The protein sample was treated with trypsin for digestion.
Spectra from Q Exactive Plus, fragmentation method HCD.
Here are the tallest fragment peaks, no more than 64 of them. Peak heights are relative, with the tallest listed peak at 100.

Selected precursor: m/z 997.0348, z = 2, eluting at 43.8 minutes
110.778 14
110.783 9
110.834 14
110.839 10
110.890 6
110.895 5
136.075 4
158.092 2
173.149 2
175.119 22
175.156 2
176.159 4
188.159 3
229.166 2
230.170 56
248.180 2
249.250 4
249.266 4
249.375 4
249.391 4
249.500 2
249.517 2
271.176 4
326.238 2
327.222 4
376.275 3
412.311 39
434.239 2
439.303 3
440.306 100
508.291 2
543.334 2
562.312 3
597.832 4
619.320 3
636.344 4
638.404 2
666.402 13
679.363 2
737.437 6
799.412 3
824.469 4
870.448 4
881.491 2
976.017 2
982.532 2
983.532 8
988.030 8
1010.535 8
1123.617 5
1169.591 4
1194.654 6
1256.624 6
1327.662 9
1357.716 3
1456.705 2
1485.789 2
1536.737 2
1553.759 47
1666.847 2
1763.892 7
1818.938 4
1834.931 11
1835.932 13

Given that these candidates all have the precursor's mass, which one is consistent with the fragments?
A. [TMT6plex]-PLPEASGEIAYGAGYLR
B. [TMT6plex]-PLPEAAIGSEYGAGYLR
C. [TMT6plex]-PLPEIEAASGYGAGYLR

Choice A, [TMT6plex]-PLPEASGEIAYGAGYLR. Compare the matched b and y ions: 24 for A, 17 for B and 15 for C.

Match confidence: confident, 99%
Labelled peaks: Y immonium 136.075, y1-NH3+ 158.092, y1+ 175.119, intact tag 230.170, y2-NH3+ 271.176, b1+ 327.222, a2+ 412.311, y3-NH3+ 434.239, b2+ 440.306, y4+ 508.291, y6-NH3+ 619.320, y6+ 636.344, a4+ 638.404, b4+ 666.402, b5+ 737.437, y7+ 799.412, b6+ 824.469, y8+ 870.448, b7+ 881.491, y9+ 983.532, p-H2O++ 988.030, b8+ 1010.535, b9+ 1123.617, y11+ 1169.591, b10+ 1194.654, y12+ 1256.624, y13+ 1327.662, b11+ 1357.716, y14+ 1456.705, b13+ 1485.789, y15-NH3+ 1536.737, y15+ 1553.759, y16+ 1666.847, b16+ 1818.938